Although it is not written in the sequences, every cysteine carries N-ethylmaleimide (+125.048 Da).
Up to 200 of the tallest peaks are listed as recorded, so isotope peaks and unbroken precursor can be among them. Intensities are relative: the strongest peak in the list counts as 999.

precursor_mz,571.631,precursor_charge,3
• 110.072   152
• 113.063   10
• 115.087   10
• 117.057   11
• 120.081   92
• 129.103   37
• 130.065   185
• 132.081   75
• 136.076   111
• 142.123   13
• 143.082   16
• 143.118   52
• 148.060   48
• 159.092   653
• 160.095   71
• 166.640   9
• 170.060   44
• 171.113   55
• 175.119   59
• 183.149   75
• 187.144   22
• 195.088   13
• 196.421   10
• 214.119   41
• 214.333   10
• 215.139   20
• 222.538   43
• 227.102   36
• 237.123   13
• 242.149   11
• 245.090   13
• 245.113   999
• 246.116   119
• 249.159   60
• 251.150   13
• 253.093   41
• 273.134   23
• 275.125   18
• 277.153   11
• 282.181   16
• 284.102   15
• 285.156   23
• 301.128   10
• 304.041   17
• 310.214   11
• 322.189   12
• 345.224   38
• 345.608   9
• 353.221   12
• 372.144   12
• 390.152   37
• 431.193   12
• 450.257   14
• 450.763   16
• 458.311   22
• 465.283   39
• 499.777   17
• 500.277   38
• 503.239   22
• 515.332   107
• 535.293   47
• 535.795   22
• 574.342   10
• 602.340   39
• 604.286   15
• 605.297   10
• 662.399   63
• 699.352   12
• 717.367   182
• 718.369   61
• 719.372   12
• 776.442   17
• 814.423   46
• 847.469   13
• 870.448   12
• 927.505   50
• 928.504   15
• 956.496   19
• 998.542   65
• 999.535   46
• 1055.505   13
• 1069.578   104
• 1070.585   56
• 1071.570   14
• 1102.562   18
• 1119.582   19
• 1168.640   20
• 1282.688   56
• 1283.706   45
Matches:
#1 ITIHHDPIAAVNWPE: 99%
Modifications: none; Monoisotopic mass: 1711.8682 Da; Intensity explained: 69%; Bond coverage: 12 of 14; Protein match: Cation efflux system protein CusF (cusF, Q8XBY2); Residues: 54-68; Protein's organism: Escherichia coli; Precursor neutral mass: 1711.871 Da; Peptide ends: one end was not made by the enzyme; Stretches of unproven order: I1-T2, I3-H4
What each peak is: 110.072 -> H immonium, 115.087 -> internal-AA-CO, 143.082 -> internal-AA, 143.118 -> internal-AV-CO, 148.060 -> y1, 159.092 -> W immonium, 160.095 -> W immonium+i, 171.113 -> internal-AV, 187.144 -> a2, 214.119 -> internal-VN, 215.139 -> b2, 227.102 -> y2-H2O, 242.149 -> internal-AAV, 245.113 -> y2, 246.116 -> y2+i, 251.150 -> internal-IH, 253.093 -> internal-HD, 273.134 -> internal-NW-CO, 275.125 -> internal-HH, 282.181 -> internal-PIA, 285.156 -> internal-AVN, 301.128 -> internal-NW, 310.214 -> b3-H2O, 353.221 -> internal-PIAA, 390.152 -> internal-HHD, 431.193 -> y3, 465.283 -> b4, 499.777 -> b9²⁺, 503.239 -> internal-IHHD, 535.293 -> b10²⁺, 535.795 -> b10²⁺+i, 574.342 -> a5, 602.340 -> b5, 699.352 -> b6-H2O, 717.367 -> b6, 718.369 -> b6+i, 719.372 -> b6+2i, 814.423 -> b7, 927.505 -> b8, 928.504 -> b8+i, 998.542 -> b9, 1069.578 -> b10, 1070.585 -> b10+i, 1168.640 -> b11, 1282.688 -> b12

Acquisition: The sample originates from Escherichia coli. Recorded for this sample: material: periplasmic proteins; medium: M9 medium; mixed: unlabeled and 15N-labeled cells; fraction: 7. Protease for the digest: trypsin. How were the spectra acquired? On Q Exactive, using HCD.